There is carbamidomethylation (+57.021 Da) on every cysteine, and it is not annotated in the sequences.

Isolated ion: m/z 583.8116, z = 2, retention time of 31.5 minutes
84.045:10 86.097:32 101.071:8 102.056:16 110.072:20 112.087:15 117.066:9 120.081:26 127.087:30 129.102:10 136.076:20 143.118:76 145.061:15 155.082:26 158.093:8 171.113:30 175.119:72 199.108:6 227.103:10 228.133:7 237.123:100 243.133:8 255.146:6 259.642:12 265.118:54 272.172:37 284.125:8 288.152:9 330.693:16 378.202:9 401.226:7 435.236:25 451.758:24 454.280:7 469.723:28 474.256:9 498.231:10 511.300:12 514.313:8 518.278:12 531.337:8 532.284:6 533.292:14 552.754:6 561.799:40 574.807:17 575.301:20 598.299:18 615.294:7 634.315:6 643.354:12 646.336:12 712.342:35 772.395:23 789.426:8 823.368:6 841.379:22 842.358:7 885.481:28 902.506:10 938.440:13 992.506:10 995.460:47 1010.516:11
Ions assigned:
mz,ion
84.045,E-H2O immonium
86.097,L/I immonium
102.056,E immonium
112.087,R-NH3 immonium
136.076,Y immonium
158.093,y1-NH3
175.119,y1
237.123,a2
243.133,internal-LE
265.118,b2
330.693,y5(2+)
378.202,b3
401.226,y3-NH3
451.758,y7(2+)
514.313,y4-NH3
531.337,y4
533.292,y8(2+)
574.807,precursor-H2O(2+)
575.301,precursor-NH3(2+)
643.354,y5-NH3
772.395,y6-NH3
789.426,y6
885.481,y7-NH3
902.506,y7
992.506,b8
Assignment: TYLEELSRR
How sure: very strong
Lower-ranked matches: n/a
Modified residues: none | Elemental formula: C50H83N15O17 | Calculated monoisotopic mass: 1165.6091 Da | Intensity explained: 45% | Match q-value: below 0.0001 | Measured neutral mass: 1165.609 Da

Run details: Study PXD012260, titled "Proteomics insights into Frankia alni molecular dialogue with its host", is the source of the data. organism=Frankia alni ACN14a. Sample details: strain: ACN14a. Protein cleavage by trypsin. The spectra were recorded on Q Exactive.